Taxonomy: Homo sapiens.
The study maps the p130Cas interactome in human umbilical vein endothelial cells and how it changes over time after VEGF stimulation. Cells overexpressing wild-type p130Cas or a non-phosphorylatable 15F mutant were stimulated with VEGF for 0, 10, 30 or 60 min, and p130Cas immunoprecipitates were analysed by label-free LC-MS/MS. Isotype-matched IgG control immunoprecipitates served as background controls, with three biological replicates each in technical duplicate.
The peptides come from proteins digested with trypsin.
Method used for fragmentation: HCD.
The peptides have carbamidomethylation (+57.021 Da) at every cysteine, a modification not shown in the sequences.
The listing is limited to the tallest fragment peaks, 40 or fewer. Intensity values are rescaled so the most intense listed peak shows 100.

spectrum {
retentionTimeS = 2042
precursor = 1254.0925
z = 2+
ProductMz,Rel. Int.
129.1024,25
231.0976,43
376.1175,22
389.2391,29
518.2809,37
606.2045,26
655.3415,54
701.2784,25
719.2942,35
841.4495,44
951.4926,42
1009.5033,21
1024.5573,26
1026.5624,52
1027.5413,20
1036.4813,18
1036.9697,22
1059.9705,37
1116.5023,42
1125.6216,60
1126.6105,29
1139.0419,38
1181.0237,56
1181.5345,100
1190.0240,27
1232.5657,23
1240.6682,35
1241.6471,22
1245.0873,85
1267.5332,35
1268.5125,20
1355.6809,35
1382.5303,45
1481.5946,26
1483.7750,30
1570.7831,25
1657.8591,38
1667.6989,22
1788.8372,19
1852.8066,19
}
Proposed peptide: TEMEDLMSSKDDVGKSVHELEK - 99%
Molecular formula: C103H171N27O41S2
Calculated mass: 2506.1567 Da
Precursor error: +5.5 ppm
Bonds covered: 16 of 21
Species: Homo sapiens
Order taken from the database: T1-E2, M3-D5, G14-K15, S16-V17
Fragment ions: 1181.5345 -> b21²⁺ M+1, 1245.0873 -> parent-H2O²⁺, 1125.6216 -> y10, 1181.0237 -> b21²⁺, 655.3415 -> y5, 1026.5624 -> y9, 1382.5303 -> b12, 841.4495 -> y7, 231.0976 -> b2, 951.4926 -> y17²⁺, 1116.5023 -> b20²⁺, 1657.8591 -> y15, 1139.0419 -> y20²⁺, 518.2809 -> y4, 1059.9705 -> b19²⁺, 1267.5332 -> b11, 719.2942 -> b6, 1240.6682 -> y11, 1355.6809 -> y12, 1483.7750 -> y13, 389.2391 -> y3, 606.2045 -> b5, 1481.5946 -> b13, 129.1024 -> y1-H2O, 701.2784 -> b6-H2O, 1570.7831 -> y14, 376.1175 -> int(MED), 1852.8066 -> b17